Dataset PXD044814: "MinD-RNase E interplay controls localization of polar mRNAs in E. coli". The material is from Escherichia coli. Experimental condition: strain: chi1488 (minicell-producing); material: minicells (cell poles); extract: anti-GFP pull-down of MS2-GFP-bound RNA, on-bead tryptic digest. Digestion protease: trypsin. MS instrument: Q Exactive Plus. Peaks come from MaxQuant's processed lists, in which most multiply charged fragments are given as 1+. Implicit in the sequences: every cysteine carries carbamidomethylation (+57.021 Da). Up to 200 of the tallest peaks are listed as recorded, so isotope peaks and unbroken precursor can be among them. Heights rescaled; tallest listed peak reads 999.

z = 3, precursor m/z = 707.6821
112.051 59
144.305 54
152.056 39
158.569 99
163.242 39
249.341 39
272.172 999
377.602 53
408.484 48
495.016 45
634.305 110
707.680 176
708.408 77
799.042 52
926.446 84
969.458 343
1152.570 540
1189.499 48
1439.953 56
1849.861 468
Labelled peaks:
m/z 272.172: y2 +PR
m/z 969.458: y8
m/z 1152.570: b10
m/z 1849.861: b16
m/z 707.680: p(3+)
Candidates:
1) KREQQPANAEPEEQVDPR	60%
2) something else	40%
Precursor neutral mass: 2120.024 Da